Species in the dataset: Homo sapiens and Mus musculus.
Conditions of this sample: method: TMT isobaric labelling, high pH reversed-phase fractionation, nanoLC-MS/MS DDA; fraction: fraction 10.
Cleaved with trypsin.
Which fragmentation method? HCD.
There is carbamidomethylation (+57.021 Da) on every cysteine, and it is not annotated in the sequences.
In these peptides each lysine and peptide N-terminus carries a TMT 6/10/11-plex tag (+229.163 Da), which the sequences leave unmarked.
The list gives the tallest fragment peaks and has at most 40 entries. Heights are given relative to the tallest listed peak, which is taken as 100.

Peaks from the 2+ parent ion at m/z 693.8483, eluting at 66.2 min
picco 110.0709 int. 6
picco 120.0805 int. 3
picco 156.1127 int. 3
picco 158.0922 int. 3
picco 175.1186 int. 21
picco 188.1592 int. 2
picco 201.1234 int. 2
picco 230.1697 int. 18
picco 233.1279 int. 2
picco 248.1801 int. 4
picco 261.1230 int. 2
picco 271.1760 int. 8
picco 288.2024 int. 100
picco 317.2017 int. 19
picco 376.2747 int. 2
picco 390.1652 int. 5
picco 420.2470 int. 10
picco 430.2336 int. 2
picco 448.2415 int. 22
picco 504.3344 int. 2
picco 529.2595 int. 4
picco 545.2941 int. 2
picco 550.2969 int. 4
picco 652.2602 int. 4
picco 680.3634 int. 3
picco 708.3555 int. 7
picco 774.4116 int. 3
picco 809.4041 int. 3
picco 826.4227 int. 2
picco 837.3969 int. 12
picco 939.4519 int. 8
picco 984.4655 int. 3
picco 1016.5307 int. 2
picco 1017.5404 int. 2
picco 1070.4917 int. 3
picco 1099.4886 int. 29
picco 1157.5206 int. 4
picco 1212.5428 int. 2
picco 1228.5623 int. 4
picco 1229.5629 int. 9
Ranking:
1) SMPYEFDIR - 99%
Modified residues: only the fixed ones
Molecular formula: C60[13C]4H96N13[15N]O18S
Precursor error: -2.3 ppm
Matched intensity: 85%
Measured neutral mass: 1385.682 Da
Residues the ladder does not order: none
What each peak is: 175.1186 [y_1] | 288.2024 [y_2] | 550.2969 [y_4] | 939.4519 [y_7] | 1070.4917 [y_8] | 317.2017 [b_1] | 448.2415 [b_2] | 545.2941 [b_3] | 708.3555 [b_4] | 837.3969 [b_5] | 984.4655 [b_6] | 1099.4886 [b_7] | 158.0922 [y_1-NH3] | 271.1760 [y_2-NH3] | 430.2336 [b_2-H2O] | 420.2470 [a_2] | 680.3634 [a_4] | 809.4041 [a_5] | 233.1279 [PY-CO internal] | 261.1230 [PY internal] | 390.1652 [PYE internal] | 652.2602 [PYEFD internal] | 120.0805 [immonium F] | 230.1697 [tag ion]